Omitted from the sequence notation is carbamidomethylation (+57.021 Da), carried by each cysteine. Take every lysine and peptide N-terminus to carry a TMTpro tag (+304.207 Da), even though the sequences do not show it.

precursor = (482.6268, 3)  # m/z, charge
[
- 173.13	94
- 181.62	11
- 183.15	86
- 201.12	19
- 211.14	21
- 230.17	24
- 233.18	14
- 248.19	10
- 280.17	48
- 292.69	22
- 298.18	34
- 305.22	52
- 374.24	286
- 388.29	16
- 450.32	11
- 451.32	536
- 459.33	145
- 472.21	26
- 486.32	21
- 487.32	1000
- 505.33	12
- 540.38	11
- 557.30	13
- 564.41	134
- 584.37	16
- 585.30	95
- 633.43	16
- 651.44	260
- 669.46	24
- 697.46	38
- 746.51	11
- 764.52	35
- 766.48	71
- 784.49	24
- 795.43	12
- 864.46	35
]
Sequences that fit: {"S(+79.97)IPLSIK": "99%"}
PTMs: phosphorylation on S1
Molecular formula: C51[13C]14H115N10[15N]4O19P
Monoisotopic mass: 1444.8552 Da
Precursor mass error: +2.4 ppm
Matched intensity: 79%
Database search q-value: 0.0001
Source protein: (E3-independent) E2 ubiquitin-conjugating enzyme UBE2O (Ube2o, Q6ZPJ3)
Organism: Mus musculus
Observed mass: 1444.859 Da
Residues whose order the peaks leave open: none
Fragment annotation: y1 = 451.32, y2 = 564.41, y3 = 651.44, y4 = 764.52, b1 = 472.21, b2 = 585.30, b4 = 795.43, y3-H2O = 633.43, y4-H2O = 746.51, b2-H3PO4 = 487.32, b3-H3PO4 = 584.37, b4-H3PO4 = 697.46, b5-H3PO4 = 784.49, b5-H2O = 864.46, a2 = 557.30, internal LS-CO = 173.13, internal IP-CO = 183.15, internal LS = 201.12, internal IP = 211.14, internal PLS-H2O = 280.17, internal PLS = 298.18, tag ion = 305.22

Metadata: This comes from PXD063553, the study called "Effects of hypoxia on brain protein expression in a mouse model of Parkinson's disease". Sample: Mus musculus. The study tests whether chronic continuous hypoxia (11% oxygen) prevents neurodegeneration in a mouse Parkinson's disease model made by intrastriatal injection of alpha-synuclein preformed fibrils, with alpha-synuclein monomer as the control. Substantia nigra proteomes and phosphoproteomes from four groups (monomer or fibril injection, each under normoxia or hypoxia) were quantified by TMTpro multiplexing. Sample details: strain: C57BL/6J; material: substantia nigra; extract: phosphopeptide enrichment (Fe-NTA); method: TMTpro multiplex, Orbitrap LC-MS/MS; mixed conditions: alpha-synuclein monomer or preformed fibril injection, normoxia (21% oxygen) or hypoxia (11% oxygen). Protein digestion was performed with trypsin. The fragmentation method was HCD.